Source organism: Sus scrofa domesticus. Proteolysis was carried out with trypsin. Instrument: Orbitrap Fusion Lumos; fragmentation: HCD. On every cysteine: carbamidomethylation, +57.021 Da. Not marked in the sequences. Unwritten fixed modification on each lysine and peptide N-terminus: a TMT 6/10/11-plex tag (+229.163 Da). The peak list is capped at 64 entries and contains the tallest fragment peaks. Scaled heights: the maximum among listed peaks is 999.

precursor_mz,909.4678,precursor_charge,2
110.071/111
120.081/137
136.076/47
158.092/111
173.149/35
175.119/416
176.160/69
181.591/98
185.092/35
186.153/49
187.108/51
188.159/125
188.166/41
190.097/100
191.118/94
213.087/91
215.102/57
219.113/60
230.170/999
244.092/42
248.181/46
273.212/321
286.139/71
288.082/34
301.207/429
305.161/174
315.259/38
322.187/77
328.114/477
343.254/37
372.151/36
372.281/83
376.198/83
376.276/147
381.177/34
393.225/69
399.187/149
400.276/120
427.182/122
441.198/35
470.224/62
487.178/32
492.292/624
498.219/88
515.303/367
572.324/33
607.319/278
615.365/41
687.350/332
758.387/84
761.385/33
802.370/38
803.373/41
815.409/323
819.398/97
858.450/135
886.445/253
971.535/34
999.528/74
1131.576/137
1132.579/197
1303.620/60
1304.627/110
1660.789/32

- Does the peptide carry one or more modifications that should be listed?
  The answer is no.

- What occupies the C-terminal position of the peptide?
  R, that is, arginine.

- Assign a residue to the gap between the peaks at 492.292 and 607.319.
  They sit 115.027 apart, and that matches aspartate (D) (residue mass 115.027).

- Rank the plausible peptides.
  AVDGDAGALPDDVAFR - 99%

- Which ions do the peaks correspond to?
  - 120.081: immonium F
- 158.092: y1-NH3
- 175.119: y1
- 185.092: internal PD-CO
- 187.108: internal VD-CO
- 191.118: internal AF-CO
- 213.087: internal PD
- 215.102: internal VD
- 219.113: internal AF
- 230.170: tag ion
- 244.092: internal GDA
- 273.212: a1
- 286.139: internal DVA
- 288.082: internal DGD
- 301.207: b1
- 305.161: y2-NH3
- 322.187: y2
- 328.114: internal PDD
- 372.281: a2
- 376.198: y3-NH3
- 393.225: y3
- 400.276: b2
- 427.182: internal PDDV
- 441.198: internal LPDD
- 492.292: y4
- 498.219: internal PDDVA
- 515.303: b3
- 572.324: b4
- 607.319: y5
- 687.350: b5
- 758.387: b6
- 802.370: y7-NH3
- 815.409: b7
- 819.398: y7
- 858.450: a8
- 886.445: b8
- 971.535: a9
- 999.528: b9
- 1131.576: y11
- 1303.620: y13

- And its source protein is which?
  Acyl-coenzyme A diphosphatase NUDT19 (A0A8D1BW42), residues 111 to 126; it is shared, with other genes numbering 14.